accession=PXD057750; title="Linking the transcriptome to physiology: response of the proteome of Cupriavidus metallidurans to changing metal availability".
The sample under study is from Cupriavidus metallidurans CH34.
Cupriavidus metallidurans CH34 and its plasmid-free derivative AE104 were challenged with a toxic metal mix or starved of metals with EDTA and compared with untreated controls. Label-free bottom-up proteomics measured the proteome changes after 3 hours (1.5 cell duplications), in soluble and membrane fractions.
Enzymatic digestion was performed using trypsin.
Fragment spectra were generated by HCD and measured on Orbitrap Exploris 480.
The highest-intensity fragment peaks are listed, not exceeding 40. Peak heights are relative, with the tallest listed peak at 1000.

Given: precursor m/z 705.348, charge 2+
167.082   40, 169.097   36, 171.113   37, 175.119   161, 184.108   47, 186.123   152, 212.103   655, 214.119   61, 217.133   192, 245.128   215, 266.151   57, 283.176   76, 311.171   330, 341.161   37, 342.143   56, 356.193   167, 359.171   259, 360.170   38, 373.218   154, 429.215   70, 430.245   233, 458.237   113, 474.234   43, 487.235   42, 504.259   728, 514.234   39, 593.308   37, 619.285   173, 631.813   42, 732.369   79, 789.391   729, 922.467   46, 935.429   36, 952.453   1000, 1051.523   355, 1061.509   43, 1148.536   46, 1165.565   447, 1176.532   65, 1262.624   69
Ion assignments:
175.119: y(1)
373.218: y(3)
504.259: y(4)
619.285: y(5)
732.369: y(6)
789.391: y(7)
952.453: y(8)
1051.523: y(9)
1165.565: y(10)
1262.624: y(11)
631.813: y(11)++
245.128: b(2)
359.171: b(3)
458.237: b(4)
356.193: y(3)-NH3
487.235: y(4)-NH3
935.429: y(8)-NH3
1148.536: y(10)-NH3
341.161: b(3)-H2O
342.143: b(3)-NH3
217.133: a(2)
430.245: a(4)
171.113: internal GI
184.108: internal PN-CO
186.123: internal NV-CO
212.103: internal PN
214.119: internal NV
311.171: internal PNV
474.234: internal PNVY
Hits:
1) FPNVYGIDMPTR (high)
PTMs: none | Chemical formula: C64H96N16O18S | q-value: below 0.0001 | Residues whose order the peaks leave open: P10-T11